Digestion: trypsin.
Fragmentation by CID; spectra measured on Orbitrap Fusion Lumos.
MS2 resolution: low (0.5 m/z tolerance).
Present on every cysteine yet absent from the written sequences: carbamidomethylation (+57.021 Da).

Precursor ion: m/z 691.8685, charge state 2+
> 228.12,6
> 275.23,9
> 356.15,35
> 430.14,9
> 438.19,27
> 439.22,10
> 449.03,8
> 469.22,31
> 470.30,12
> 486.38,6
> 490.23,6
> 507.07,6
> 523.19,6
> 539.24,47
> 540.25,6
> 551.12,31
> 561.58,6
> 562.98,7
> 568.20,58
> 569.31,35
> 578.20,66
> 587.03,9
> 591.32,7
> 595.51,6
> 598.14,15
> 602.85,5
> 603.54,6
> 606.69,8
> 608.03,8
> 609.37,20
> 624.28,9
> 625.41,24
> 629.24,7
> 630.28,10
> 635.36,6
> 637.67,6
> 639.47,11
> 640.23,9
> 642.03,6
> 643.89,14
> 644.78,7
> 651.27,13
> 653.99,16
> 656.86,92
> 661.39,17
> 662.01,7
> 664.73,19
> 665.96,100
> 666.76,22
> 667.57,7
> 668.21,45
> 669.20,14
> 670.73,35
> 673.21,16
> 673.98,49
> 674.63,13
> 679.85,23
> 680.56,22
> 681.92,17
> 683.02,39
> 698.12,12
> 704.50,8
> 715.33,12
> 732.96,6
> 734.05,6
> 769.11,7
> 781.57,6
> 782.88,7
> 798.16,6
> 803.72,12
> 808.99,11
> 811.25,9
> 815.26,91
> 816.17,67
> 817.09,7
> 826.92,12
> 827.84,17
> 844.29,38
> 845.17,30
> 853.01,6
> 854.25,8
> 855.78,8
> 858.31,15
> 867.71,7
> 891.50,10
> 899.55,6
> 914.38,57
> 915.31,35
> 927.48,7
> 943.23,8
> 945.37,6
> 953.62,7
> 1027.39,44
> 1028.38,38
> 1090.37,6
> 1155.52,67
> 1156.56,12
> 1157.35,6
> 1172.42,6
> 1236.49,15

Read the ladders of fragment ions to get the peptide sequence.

The precursor is at m/z 691.8685, its charge is 2+, and its neutral mass is 1381.722 Da.

For the y series, read from the C-terminus and start from water plus a proton (19.018):
y2 275.23: +256.21 = perhaps K/Q + K/Q
y3 438.19: +162.96 = Y
y4 539.24: +101.05 = T
y5 668.21: +128.97 = E
y6 815.26: +147.05 = F
y7 914.38: +99.12 = V
y8 1027.39: +113.01 = L/I
y9 1155.52: +128.13 = K/Q
Whole peptide (MH+) minus the last y ion: 227.21 = a gap that fits A + R, or K/Q + V, or L/I + N (order open)

b ions in order from the N-terminus, measured from a proton (1.007):
b2 228.12: +227.11 = a gap that fits A + R, or K/Q + V, or L/I + N (order open)
b3 356.15: +128.03 = K/Q
b4 469.22: +113.07 = L/I
b5 568.20: +98.98 = V
b6 715.33: +147.13 = F
b7 844.29: +128.96 = E
b8 945.37: +101.08 = T
b10 1236.49: +291.12 = a gap that fits C(+57.02) + M, or K/Q + Y (order open)
Between the last b ion and the whole peptide (MH+ - H2O): 128.23 = K/Q

Joining the ladders at b 1236.49 and y 275.23: 127.98 = K/Q

Result: [227.11](K/Q)LVFETY(K/Q)(K/Q), incomplete where a mass is shown. Each L may be isoleucine.

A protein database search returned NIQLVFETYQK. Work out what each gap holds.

The gap of 227.11 is NI, calculated 227.127.
The peptide's calculated mass is 1381.724 Da.

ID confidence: near certain, 99%
Fragment assignments: b2 = 228.12, y2 = 275.23, b3 = 356.15, y3 = 438.19, y3 iso1 = 439.22, b4 = 469.22, b4 iso1 = 470.30, y4 = 539.24, b5 = 568.20, y9(2+) = 578.20, y5-NH3 = 651.27, y5 = 668.21, y5 iso1 = 669.20, parent-H2O(2+) = 683.02, b6 = 715.33, y6 = 815.26, b7 = 844.29, y7 = 914.38, y7 iso1 = 915.31, b8-H2O = 927.48, b8 = 945.37, y8 = 1027.39, y9 = 1155.52, y9 iso1 = 1156.56, b10 = 1236.49